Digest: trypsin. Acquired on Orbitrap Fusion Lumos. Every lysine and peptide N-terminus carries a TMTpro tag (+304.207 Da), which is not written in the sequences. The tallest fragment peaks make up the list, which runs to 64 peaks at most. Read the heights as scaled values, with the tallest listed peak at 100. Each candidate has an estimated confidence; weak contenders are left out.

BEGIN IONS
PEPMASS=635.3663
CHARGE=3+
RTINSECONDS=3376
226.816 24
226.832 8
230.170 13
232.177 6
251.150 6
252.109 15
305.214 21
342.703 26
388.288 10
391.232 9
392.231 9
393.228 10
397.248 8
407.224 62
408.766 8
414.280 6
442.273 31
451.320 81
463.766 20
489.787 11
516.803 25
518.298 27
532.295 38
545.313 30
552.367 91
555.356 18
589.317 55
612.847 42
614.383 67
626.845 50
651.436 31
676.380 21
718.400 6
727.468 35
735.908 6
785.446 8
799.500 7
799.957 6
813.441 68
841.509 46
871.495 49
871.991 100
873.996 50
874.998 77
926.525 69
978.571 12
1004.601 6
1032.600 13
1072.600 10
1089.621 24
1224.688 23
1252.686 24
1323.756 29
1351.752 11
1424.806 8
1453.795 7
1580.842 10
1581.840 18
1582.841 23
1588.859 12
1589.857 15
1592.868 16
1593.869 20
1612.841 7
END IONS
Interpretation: HLEELHNLYK (confidence 0.50); or HIEELHNLYK (confidence 0.50)
I/L variants: identical fragment masses.
Neutral mass: 1903.077 Da
Fragment matches for the first candidate: 451.320: y_1; 614.383: y_2; 727.468: y_3; 841.509: y_4; 978.571: y_5; 489.787: y_5(2+); 442.273: b_1; 555.356: b_2; 342.703: b_3(2+); 813.441: b_4; 407.224: b_4(2+); 926.525: b_5; 463.766: b_5(2+); 532.295: b_6(2+); 589.317: b_7(2+); 414.280: a_1; 785.446: a_4; 305.214: intact tag